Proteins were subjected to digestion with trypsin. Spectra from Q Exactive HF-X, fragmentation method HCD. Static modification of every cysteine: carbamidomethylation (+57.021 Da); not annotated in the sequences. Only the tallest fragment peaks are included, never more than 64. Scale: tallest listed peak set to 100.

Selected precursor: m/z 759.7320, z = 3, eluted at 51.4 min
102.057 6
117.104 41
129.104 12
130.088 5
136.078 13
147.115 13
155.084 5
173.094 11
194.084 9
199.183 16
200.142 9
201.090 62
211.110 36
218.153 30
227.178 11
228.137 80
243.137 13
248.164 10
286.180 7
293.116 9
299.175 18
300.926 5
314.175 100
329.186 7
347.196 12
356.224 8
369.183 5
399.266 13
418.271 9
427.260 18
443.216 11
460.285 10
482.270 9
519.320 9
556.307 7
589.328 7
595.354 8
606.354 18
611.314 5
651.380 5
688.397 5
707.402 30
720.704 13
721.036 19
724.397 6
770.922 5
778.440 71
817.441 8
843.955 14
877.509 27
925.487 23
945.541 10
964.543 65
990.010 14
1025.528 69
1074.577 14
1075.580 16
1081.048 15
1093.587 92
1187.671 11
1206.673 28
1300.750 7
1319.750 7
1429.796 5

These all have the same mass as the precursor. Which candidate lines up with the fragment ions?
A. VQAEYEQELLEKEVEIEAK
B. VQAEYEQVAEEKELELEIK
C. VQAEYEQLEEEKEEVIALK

It is A, VQAEYEQELLEKEVEIEAK. b and y ions matched to peaks: 18 for A, 8 for B and 9 for C.

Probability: 99%
Assigned peaks:
102.057: immonium E
129.104: y1-H2O
130.088: y1-NH3
136.078: immonium Y
147.115: y1
200.142: a2
211.110: b2-NH3
218.153: y2
228.137: b2
299.175: b3
314.175: int. IEA
329.186: y3-H2O
347.196: y3
356.224: int. ELL
443.216: int. EIEA
460.285: y4
589.328: y5
688.397: y6
770.922: y13-NH3^2+
817.441: y7
843.955: y14^2+
925.487: y15^2+
945.541: y8
990.010: y16^2+
1025.528: y17^2+
1074.577: y9
1075.580: y9 M+1
1081.048: y18-NH3^2+
1187.671: y10
1300.750: y11
1429.796: y12